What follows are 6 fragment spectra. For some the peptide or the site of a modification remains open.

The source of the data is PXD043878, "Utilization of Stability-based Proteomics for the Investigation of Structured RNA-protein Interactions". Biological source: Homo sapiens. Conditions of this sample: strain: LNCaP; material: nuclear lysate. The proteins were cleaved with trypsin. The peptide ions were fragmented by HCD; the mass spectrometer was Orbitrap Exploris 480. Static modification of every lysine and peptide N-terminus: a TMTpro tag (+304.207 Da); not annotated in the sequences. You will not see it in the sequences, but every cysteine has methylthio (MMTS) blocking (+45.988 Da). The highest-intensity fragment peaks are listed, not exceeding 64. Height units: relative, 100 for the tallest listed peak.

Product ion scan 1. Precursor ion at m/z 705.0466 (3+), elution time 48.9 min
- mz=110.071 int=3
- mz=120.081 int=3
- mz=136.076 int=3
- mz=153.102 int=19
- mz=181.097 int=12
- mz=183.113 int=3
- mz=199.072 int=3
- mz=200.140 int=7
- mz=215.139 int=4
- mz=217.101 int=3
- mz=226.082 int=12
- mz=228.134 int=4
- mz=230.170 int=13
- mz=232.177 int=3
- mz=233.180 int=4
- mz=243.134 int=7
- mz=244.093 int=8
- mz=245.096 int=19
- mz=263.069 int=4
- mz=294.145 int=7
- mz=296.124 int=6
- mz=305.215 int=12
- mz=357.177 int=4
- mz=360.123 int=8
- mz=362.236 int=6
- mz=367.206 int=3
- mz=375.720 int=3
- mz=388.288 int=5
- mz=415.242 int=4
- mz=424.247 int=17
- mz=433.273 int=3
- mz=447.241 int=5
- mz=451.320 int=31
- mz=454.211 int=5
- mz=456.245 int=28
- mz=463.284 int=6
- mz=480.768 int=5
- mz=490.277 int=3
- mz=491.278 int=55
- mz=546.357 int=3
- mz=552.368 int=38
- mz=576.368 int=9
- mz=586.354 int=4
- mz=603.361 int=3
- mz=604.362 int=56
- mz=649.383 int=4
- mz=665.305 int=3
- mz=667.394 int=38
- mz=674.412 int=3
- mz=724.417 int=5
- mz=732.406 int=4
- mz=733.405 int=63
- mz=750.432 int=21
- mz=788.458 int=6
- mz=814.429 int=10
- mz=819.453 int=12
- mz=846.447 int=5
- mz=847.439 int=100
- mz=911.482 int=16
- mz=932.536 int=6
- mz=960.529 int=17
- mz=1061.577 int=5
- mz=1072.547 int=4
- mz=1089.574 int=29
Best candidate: GEIENIELPM[+15.9949]DTK
Confidence: 0.99
Modified residues: oxidation on M10 | Precursor error: -4.3 ppm | Matched intensity: 69% | Bond coverage: 11 of 12 | Protein's organism: Homo sapiens
Marked peaks:
- mz=110.071 int=3 = n/a
- mz=120.081 int=3 = n/a
- mz=136.076 int=3 = n/a
- mz=153.102 int=19 = n/a
- mz=181.097 int=12 = n/a
- mz=183.113 int=3 = n/a
- mz=199.072 int=3 = n/a
- mz=200.140 int=7 = internal NI-28
- mz=215.139 int=4 = internal EI-28
- mz=217.101 int=3 = internal PM[+15.9949]-28
- mz=226.082 int=12 = internal EN-18
- mz=228.134 int=4 = internal NI
- mz=230.170 int=13 = n/a
- mz=232.177 int=3 = n/a
- mz=233.180 int=4 = n/a
- mz=243.134 int=7 = internal EI
- mz=244.093 int=8 = internal EN
- mz=245.096 int=19 = internal PM[+15.9949]
- mz=263.069 int=4 = internal M[+15.9949]D
- mz=294.145 int=7 = n/a
- mz=296.124 int=6 = n/a
- mz=305.215 int=12 = intact tag
- mz=357.177 int=4 = internal IEN
- mz=360.123 int=8 = internal PM[+15.9949]D
- mz=362.236 int=6 = b1
- mz=367.206 int=3 = n/a
- mz=375.720 int=3 = n/a
- mz=388.288 int=5 = n/a
- mz=415.242 int=4 = n/a
- mz=424.247 int=17 = y5-64^2+
- mz=433.273 int=3 = n/a
- mz=447.241 int=5 = y5-18^2+
- mz=451.320 int=31 = y1
- mz=454.211 int=5 = n/a
- mz=456.245 int=28 = y5^2+
- mz=463.284 int=6 = a2
- mz=480.768 int=5 = n/a
- mz=490.277 int=3 = n/a
- mz=491.278 int=55 = b2
- mz=546.357 int=3 = n/a
- mz=552.368 int=38 = y2
- mz=576.368 int=9 = a3
- mz=586.354 int=4 = b3-18
- mz=603.361 int=3 = n/a
- mz=604.362 int=56 = b3
- mz=649.383 int=4 = y3-18
- mz=665.305 int=3 = n/a
- mz=667.394 int=38 = y3
- mz=674.412 int=3 = n/a
- mz=724.417 int=5 = n/a
- mz=732.406 int=4 = n/a
- mz=733.405 int=63 = b4
- mz=750.432 int=21 = y4-64
- mz=788.458 int=6 = n/a
- mz=814.429 int=10 = y4
- mz=819.453 int=12 = n/a
- mz=846.447 int=5 = n/a
- mz=847.439 int=100 = n/a
- mz=911.482 int=16 = y5
- mz=932.536 int=6 = a6
- mz=960.529 int=17 = b6
- mz=1061.577 int=5 = a7
- mz=1072.547 int=4 = b7-17
- mz=1089.574 int=29 = b7

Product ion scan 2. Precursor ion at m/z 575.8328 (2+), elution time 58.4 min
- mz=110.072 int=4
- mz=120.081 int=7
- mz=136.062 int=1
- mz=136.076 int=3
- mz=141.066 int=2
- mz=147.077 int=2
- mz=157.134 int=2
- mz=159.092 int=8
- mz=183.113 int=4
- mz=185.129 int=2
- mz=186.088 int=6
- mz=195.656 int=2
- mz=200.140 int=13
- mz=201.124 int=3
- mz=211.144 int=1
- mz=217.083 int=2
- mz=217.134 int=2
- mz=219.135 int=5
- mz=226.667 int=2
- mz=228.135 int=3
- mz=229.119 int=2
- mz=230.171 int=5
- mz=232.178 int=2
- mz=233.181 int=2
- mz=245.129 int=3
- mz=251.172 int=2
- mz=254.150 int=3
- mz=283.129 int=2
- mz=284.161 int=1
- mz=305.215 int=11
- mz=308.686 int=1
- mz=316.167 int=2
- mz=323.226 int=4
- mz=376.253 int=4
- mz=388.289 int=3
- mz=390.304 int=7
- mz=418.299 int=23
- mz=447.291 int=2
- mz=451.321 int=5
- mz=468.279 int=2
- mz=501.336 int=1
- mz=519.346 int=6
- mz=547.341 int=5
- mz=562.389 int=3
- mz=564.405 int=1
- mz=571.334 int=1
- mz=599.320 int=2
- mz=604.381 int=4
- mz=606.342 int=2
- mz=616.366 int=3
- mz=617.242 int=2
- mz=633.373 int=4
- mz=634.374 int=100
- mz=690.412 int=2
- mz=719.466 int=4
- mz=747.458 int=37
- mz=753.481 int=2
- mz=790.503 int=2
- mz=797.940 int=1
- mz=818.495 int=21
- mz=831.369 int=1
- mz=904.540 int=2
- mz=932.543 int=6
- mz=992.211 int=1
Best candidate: ITDLANLS
Confidence: 0.50
Not ruled out: LTDLANLS (prob. 0.50)
Marked peaks for the first candidate:
- mz=110.072 int=4 = n/a
- mz=120.081 int=7 = n/a
- mz=136.062 int=1 = n/a
- mz=136.076 int=3 = n/a
- mz=141.066 int=2 = n/a
- mz=147.077 int=2 = n/a
- mz=157.134 int=2 = internal LA-28
- mz=159.092 int=8 = n/a
- mz=183.113 int=4 = n/a
- mz=185.129 int=2 = internal LA
- mz=186.088 int=6 = internal AN
- mz=195.656 int=2 = n/a
- mz=200.140 int=13 = internal NL-28
- mz=201.124 int=3 = y2-18
- mz=211.144 int=1 = n/a
- mz=217.083 int=2 = internal TD
- mz=217.134 int=2 = n/a
- mz=219.135 int=5 = y2
- mz=226.667 int=2 = n/a
- mz=228.135 int=3 = internal NL
- mz=229.119 int=2 = internal DL
- mz=230.171 int=5 = n/a
- mz=232.178 int=2 = n/a
- mz=233.181 int=2 = n/a
- mz=245.129 int=3 = n/a
- mz=251.172 int=2 = n/a
- mz=254.150 int=3 = n/a
- mz=283.129 int=2 = n/a
- mz=284.161 int=1 = n/a
- mz=305.215 int=11 = intact tag
- mz=308.686 int=1 = n/a
- mz=316.167 int=2 = n/a
- mz=323.226 int=4 = n/a
- mz=376.253 int=4 = n/a
- mz=388.289 int=3 = n/a
- mz=390.304 int=7 = a1
- mz=418.299 int=23 = b1
- mz=447.291 int=2 = n/a
- mz=451.321 int=5 = n/a
- mz=468.279 int=2 = n/a
- mz=501.336 int=1 = b2-18
- mz=519.346 int=6 = b2
- mz=547.341 int=5 = n/a
- mz=562.389 int=3 = n/a
- mz=564.405 int=1 = n/a
- mz=571.334 int=1 = n/a
- mz=599.320 int=2 = n/a
- mz=604.381 int=4 = n/a
- mz=606.342 int=2 = n/a
- mz=616.366 int=3 = b3-18
- mz=617.242 int=2 = n/a
- mz=633.373 int=4 = n/a
- mz=634.374 int=100 = b3
- mz=690.412 int=2 = n/a
- mz=719.466 int=4 = a4
- mz=747.458 int=37 = b4
- mz=753.481 int=2 = n/a
- mz=790.503 int=2 = a5
- mz=797.940 int=1 = n/a
- mz=818.495 int=21 = b5
- mz=831.369 int=1 = n/a
- mz=904.540 int=2 = a6
- mz=932.543 int=6 = b6
- mz=992.211 int=1 = n/a

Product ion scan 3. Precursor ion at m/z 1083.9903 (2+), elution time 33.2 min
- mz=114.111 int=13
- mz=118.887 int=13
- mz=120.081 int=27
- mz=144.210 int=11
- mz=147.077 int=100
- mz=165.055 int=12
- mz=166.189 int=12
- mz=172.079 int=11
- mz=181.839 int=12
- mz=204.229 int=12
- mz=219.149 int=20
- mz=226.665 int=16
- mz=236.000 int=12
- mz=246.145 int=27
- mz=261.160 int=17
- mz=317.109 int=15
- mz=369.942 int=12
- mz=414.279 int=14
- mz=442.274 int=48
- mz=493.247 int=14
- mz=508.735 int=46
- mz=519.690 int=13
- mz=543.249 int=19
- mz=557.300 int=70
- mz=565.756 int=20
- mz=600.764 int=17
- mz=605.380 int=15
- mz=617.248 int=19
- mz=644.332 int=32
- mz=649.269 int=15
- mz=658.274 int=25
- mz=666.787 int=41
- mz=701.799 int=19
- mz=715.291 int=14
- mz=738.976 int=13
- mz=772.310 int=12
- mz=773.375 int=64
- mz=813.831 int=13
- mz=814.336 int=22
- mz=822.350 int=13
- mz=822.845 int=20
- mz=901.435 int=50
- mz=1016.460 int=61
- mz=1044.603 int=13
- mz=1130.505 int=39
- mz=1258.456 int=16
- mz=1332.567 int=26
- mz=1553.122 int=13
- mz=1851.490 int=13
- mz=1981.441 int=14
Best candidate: HDSEQDNSDNNTIFVQ
Confidence: 0.99
Modified residues: only the fixed ones | Precursor error: -5.8 ppm | Matched intensity: 62% | Bond coverage: 10 of 15 | Protein's organism: Homo sapiens
Marked peaks:
- mz=114.111 int=13 = n/a
- mz=118.887 int=13 = n/a
- mz=120.081 int=27 = Imm-F
- mz=144.210 int=11 = n/a
- mz=147.077 int=100 = y1
- mz=165.055 int=12 = n/a
- mz=166.189 int=12 = n/a
- mz=172.079 int=11 = n/a
- mz=181.839 int=12 = n/a
- mz=204.229 int=12 = n/a
- mz=219.149 int=20 = n/a
- mz=226.665 int=16 = n/a
- mz=236.000 int=12 = n/a
- mz=246.145 int=27 = y2
- mz=261.160 int=17 = internal IF
- mz=317.109 int=15 = internal DNS
- mz=369.942 int=12 = n/a
- mz=414.279 int=14 = a1
- mz=442.274 int=48 = b1
- mz=493.247 int=14 = n/a
- mz=508.735 int=46 = n/a
- mz=519.690 int=13 = n/a
- mz=543.249 int=19 = n/a
- mz=557.300 int=70 = b2
- mz=565.756 int=20 = n/a
- mz=600.764 int=17 = b8-17^2+
- mz=605.380 int=15 = n/a
- mz=617.248 int=19 = n/a
- mz=644.332 int=32 = b3
- mz=649.269 int=15 = n/a
- mz=658.274 int=25 = b9-17^2+
- mz=666.787 int=41 = b9^2+
- mz=701.799 int=19 = n/a
- mz=715.291 int=14 = b10-17^2+
- mz=738.976 int=13 = n/a
- mz=772.310 int=12 = b11-17^2+
- mz=773.375 int=64 = b4
- mz=813.831 int=13 = n/a
- mz=814.336 int=22 = n/a
- mz=822.350 int=13 = b12-18^2+
- mz=822.845 int=20 = b12-17^2+
- mz=901.435 int=50 = b5
- mz=1016.460 int=61 = b6
- mz=1044.603 int=13 = n/a
- mz=1130.505 int=39 = b7
- mz=1258.456 int=16 = n/a
- mz=1332.567 int=26 = b9
- mz=1553.122 int=13 = n/a
- mz=1851.490 int=13 = n/a
- mz=1981.441 int=14 = n/a

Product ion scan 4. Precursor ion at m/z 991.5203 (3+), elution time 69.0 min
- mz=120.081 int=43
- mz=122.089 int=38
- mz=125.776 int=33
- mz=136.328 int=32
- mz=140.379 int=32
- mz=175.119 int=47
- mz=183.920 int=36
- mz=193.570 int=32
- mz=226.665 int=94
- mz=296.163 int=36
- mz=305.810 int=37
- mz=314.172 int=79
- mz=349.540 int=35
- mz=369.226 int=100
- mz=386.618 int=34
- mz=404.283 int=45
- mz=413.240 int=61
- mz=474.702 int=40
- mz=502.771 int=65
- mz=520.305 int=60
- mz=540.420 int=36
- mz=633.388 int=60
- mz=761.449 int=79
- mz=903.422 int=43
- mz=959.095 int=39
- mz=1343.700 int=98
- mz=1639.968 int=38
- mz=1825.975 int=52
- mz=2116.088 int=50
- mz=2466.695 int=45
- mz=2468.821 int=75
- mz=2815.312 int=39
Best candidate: NTIQNEAVNLLDPGSSYLLQEPPR
Confidence: 0.90
Modified residues: only the fixed ones | Precursor error: -6.2 ppm | Matched intensity: 27% | Bond coverage: 6 of 23 | Protein's organism: Homo sapiens
Marked peaks:
- mz=120.081 int=43 = n/a
- mz=122.089 int=38 = n/a
- mz=125.776 int=33 = n/a
- mz=136.328 int=32 = n/a
- mz=140.379 int=32 = n/a
- mz=175.119 int=47 = y1
- mz=183.920 int=36 = n/a
- mz=193.570 int=32 = n/a
- mz=226.665 int=94 = n/a
- mz=296.163 int=36 = n/a
- mz=305.810 int=37 = n/a
- mz=314.172 int=79 = n/a
- mz=349.540 int=35 = n/a
- mz=369.226 int=100 = y3
- mz=386.618 int=34 = n/a
- mz=404.283 int=45 = n/a
- mz=413.240 int=61 = n/a
- mz=474.702 int=40 = n/a
- mz=502.771 int=65 = n/a
- mz=520.305 int=60 = b2
- mz=540.420 int=36 = n/a
- mz=633.388 int=60 = b3
- mz=761.449 int=79 = b4
- mz=903.422 int=43 = n/a
- mz=959.095 int=39 = n/a
- mz=1343.700 int=98 = y12
- mz=1639.968 int=38 = n/a
- mz=1825.975 int=52 = n/a
- mz=2116.088 int=50 = n/a
- mz=2466.695 int=45 = n/a
- mz=2468.821 int=75 = n/a
- mz=2815.312 int=39 = n/a

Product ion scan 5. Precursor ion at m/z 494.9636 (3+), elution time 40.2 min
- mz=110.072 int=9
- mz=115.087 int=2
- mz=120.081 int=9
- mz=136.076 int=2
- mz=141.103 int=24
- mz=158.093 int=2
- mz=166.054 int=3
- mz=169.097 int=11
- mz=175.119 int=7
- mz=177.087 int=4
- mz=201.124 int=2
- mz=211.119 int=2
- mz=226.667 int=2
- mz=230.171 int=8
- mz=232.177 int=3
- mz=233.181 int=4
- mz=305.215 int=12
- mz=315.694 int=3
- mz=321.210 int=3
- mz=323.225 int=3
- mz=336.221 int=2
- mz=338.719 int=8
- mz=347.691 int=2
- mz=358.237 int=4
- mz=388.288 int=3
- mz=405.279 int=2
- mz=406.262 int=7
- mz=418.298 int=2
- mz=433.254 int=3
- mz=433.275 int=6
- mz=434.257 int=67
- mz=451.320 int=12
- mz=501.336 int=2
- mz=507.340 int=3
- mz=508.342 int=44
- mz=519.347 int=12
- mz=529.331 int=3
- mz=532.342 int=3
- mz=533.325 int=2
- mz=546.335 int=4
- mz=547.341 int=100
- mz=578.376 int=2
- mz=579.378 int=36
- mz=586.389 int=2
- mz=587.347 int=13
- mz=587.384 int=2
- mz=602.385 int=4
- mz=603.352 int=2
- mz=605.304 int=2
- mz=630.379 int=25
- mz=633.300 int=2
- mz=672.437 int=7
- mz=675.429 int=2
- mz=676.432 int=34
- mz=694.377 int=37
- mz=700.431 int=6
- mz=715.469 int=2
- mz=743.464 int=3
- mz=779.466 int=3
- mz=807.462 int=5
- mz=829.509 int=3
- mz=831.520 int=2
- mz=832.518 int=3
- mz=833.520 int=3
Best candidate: EIM[+15.9949]IPAGK
Confidence: 0.99
Modified residues: oxidation on M3 | Precursor error: -5.6 ppm | Matched intensity: 73% | Bond coverage: 7 of 7 | Protein's organism: Homo sapiens
Marked peaks:
- mz=110.072 int=9 = n/a
- mz=115.087 int=2 = n/a
- mz=120.081 int=9 = n/a
- mz=136.076 int=2 = n/a
- mz=141.103 int=24 = internal PA-28
- mz=158.093 int=2 = n/a
- mz=166.054 int=3 = n/a
- mz=169.097 int=11 = internal PA
- mz=175.119 int=7 = n/a
- mz=177.087 int=4 = n/a
- mz=201.124 int=2 = n/a
- mz=211.119 int=2 = n/a
- mz=226.667 int=2 = n/a
- mz=230.171 int=8 = n/a
- mz=232.177 int=3 = n/a
- mz=233.181 int=4 = n/a
- mz=305.215 int=12 = intact tag
- mz=315.694 int=3 = n/a
- mz=321.210 int=3 = n/a
- mz=323.225 int=3 = n/a
- mz=336.221 int=2 = n/a
- mz=338.719 int=8 = y4^2+
- mz=347.691 int=2 = n/a
- mz=358.237 int=4 = n/a
- mz=388.288 int=3 = n/a
- mz=405.279 int=2 = n/a
- mz=406.262 int=7 = a1
- mz=418.298 int=2 = n/a
- mz=433.254 int=3 = n/a
- mz=433.275 int=6 = n/a
- mz=434.257 int=67 = b1
- mz=451.320 int=12 = y1
- mz=501.336 int=2 = n/a
- mz=507.340 int=3 = n/a
- mz=508.342 int=44 = y2
- mz=519.347 int=12 = a2
- mz=529.331 int=3 = b2-18
- mz=532.342 int=3 = n/a
- mz=533.325 int=2 = n/a
- mz=546.335 int=4 = n/a
- mz=547.341 int=100 = b2
- mz=578.376 int=2 = n/a
- mz=579.378 int=36 = y3
- mz=586.389 int=2 = n/a
- mz=587.347 int=13 = n/a
- mz=587.384 int=2 = n/a
- mz=602.385 int=4 = n/a
- mz=603.352 int=2 = n/a
- mz=605.304 int=2 = n/a
- mz=630.379 int=25 = b3-64
- mz=633.300 int=2 = n/a
- mz=672.437 int=7 = n/a
- mz=675.429 int=2 = n/a
- mz=676.432 int=34 = y4
- mz=694.377 int=37 = b3
- mz=700.431 int=6 = n/a
- mz=715.469 int=2 = n/a
- mz=743.464 int=3 = b4-64
- mz=779.466 int=3 = a4
- mz=807.462 int=5 = b4
- mz=829.509 int=3 = n/a
- mz=831.520 int=2 = n/a
- mz=832.518 int=3 = n/a
- mz=833.520 int=3 = n/a

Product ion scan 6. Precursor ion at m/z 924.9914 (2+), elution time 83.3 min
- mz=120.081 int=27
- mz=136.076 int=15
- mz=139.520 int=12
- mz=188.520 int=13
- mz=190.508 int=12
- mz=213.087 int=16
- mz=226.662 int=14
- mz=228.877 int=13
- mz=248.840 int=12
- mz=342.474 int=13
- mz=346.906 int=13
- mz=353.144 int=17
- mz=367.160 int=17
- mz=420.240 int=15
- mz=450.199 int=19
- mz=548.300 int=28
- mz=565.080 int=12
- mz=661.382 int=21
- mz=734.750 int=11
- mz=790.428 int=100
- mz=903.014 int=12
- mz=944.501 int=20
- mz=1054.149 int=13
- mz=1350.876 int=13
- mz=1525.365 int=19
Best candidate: DAGIEPGPDTYLALL
Confidence: 0.80
Not ruled out: something else (prob. 0.20)
Marked peaks:
- mz=120.081 int=27 = n/a
- mz=136.076 int=15 = Imm-Y
- mz=139.520 int=12 = n/a
- mz=188.520 int=13 = n/a
- mz=190.508 int=12 = n/a
- mz=213.087 int=16 = internal PD
- mz=226.662 int=14 = n/a
- mz=228.877 int=13 = n/a
- mz=248.840 int=12 = n/a
- mz=342.474 int=13 = n/a
- mz=346.906 int=13 = n/a
- mz=353.144 int=17 = n/a
- mz=367.160 int=17 = internal PGPD
- mz=420.240 int=15 = b1
- mz=450.199 int=19 = n/a
- mz=548.300 int=28 = b3
- mz=565.080 int=12 = n/a
- mz=661.382 int=21 = b4
- mz=734.750 int=11 = n/a
- mz=790.428 int=100 = b5
- mz=903.014 int=12 = n/a
- mz=944.501 int=20 = b7
- mz=1054.149 int=13 = n/a
- mz=1350.876 int=13 = n/a
- mz=1525.365 int=19 = n/a